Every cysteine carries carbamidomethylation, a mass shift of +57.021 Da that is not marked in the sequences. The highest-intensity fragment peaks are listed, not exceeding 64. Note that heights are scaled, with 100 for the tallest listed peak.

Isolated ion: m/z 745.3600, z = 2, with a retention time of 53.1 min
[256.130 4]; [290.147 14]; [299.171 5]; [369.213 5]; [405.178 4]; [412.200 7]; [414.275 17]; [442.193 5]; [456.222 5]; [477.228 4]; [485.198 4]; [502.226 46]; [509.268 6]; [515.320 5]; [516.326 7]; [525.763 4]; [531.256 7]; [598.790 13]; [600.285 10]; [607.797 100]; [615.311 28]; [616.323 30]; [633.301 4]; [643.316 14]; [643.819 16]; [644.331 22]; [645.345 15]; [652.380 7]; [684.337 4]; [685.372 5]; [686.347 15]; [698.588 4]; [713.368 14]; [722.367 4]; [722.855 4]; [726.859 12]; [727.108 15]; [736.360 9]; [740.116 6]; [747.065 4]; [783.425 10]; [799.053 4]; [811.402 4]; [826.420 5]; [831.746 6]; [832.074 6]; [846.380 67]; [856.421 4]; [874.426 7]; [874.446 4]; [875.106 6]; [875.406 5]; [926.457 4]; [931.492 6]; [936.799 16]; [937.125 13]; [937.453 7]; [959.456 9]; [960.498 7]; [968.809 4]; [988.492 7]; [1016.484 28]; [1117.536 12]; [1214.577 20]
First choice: FGAPTGICALPDDR (high)
Mods: only the fixed ones
Molecular formula: C64H100N18O21S
Monoisotopic mass: 1488.7031 Da
Error: +1.6 ppm
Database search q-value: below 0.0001
Precursor neutral mass: 1488.705 Da
Order taken from the database: F1-G2, D13-R14
Ion assignments:
m/z 290.147: y2
m/z 405.178: y3
m/z 502.226: y4
m/z 615.311: y5
m/z 686.347: y6
m/z 846.380: y7
m/z 959.456: y8
m/z 1016.484: y9
m/z 1117.536: y10
m/z 1214.577: y11
m/z 607.797: y11^2+
m/z 643.316: y12^2+
m/z 531.256: b6
m/z 875.406: b9
m/z 988.492: b10
m/z 485.198: y4-NH3
m/z 598.790: y11-H2O^2+
m/z 456.222: b5-H2O
m/z 960.498: a10
m/z 736.360: p-H2O^2+
m/z 256.130: int PTG
m/z 369.213: int PTGI
m/z 600.285: int PTGICA
m/z 643.819: y12^2+ isotope
Looks chimeric with: APWGAVGHGALYHSQSPEAQFMHTPGIK (4+, m/z 744.37): b4 412.200, y4 414.275, y5 515.320, y6 652.380

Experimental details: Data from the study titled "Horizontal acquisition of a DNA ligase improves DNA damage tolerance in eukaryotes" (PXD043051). The material is from Adineta vaga. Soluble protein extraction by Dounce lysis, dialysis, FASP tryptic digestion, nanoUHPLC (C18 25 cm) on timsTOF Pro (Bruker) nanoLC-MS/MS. Sample details: material: whole animal soluble protein extract. Enzyme: trypsin. The instrument used was timsTOF Pro.